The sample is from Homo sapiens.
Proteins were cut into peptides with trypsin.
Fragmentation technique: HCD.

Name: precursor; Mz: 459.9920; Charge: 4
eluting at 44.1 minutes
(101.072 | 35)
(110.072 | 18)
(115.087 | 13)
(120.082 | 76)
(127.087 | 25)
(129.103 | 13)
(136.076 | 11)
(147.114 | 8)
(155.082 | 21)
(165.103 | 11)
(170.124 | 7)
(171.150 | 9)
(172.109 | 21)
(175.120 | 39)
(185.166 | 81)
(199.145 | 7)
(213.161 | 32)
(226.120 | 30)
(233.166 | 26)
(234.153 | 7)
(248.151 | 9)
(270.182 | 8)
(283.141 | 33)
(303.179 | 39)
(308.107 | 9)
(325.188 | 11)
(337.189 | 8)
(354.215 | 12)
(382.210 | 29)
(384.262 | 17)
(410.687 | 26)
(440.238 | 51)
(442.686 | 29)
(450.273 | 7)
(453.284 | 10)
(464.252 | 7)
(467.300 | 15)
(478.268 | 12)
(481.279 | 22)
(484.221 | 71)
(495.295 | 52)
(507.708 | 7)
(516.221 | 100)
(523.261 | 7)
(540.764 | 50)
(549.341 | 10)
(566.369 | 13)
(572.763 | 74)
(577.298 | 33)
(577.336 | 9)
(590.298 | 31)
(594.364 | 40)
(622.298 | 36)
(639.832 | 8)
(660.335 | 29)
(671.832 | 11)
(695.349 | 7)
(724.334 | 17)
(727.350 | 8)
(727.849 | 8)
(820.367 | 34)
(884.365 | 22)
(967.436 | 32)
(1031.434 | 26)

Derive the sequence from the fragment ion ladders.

The 4+ precursor ion, m/z 459.9920, has neutral mass 1835.939 Da.

The y ladder begins at 19.018 (water plus a proton) and is read from the C-terminus:
y1 175.120: +156.102 = R
y2 303.179: +128.059 = Q
y3 440.238: +137.059 = H
y4 577.298: +137.060 = H
y5 724.334: +147.036 = M(+15.99)
y6 884.365: +160.031 = C(+57.02)
y7 1031.434: +147.069 = F
Beyond the last y ion, up to the whole peptide (MH+): 805.51 = a gap that this step does not resolve

Here is the b series, read from the N-terminus and starting from a proton (1.007):
b2 213.161: +212.154 = possibly L/I + V
b3 270.182: +57.021 = G
b5 495.295: +225.113 = possibly P + Q
b6 594.364: +99.069 = V

Joining the ladders at b 594.364 and y 1031.434: 212.16 = possibly L/I + V

Sequence with mass gaps: <gap 212.154>G<gap 225.113>V<gap 212.16>FC[+57.0215]M[+15.9949]HHQR.

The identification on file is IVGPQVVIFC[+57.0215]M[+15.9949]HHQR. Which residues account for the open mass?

IV accounts for the 212.154 gap (calc. 212.152).
PQ accounts for the 225.113 gap (calc. 225.111).
VI accounts for the 212.16 gap (calc. 212.152).
Peptide mass: 1835.929 Da (calculated).

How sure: 0.99
Fragment ions: Imm-Q at 101.072, Imm-H at 110.072, Imm-F at 120.082, internal GP-CO at 127.087, internal GP at 155.082, internal VV-CO at 171.150, y1 at 175.120, a2 at 185.166, internal VV at 199.145, b2 at 213.161, internal PQ at 226.120, b3 at 270.182, internal GPQ at 283.141, y2 at 303.179, internal FC[+57.0215] at 308.107, internal PQV at 325.188, internal VGPQ at 382.210, y6-CH4SO²⁺ at 410.687, y3 at 440.238, y6²⁺ at 442.686, a5 at 467.300, b5-NH3 at 478.268, y7-CH4SO²⁺ at 484.221, b5 at 495.295, y7-NH3²⁺ at 507.708, y7²⁺ at 516.221, y12³⁺ at 523.261, y8-CH4SO²⁺ at 540.764, a6 at 566.369, y8²⁺ at 572.763, y4 at 577.298, b6-NH3 at 577.336, y9-CH4SO²⁺ at 590.298, b6 at 594.364, y9²⁺ at 622.298, y10-CH4SO²⁺ at 639.832, y5-CH4SO at 660.335, y10²⁺ at 671.832, y5 at 724.334, y11-NH3²⁺ at 727.350, y11-NH3²⁺ iso1 at 727.849, y6-CH4SO at 820.367, y6 at 884.365, y7-CH4SO at 967.436, y7 at 1031.434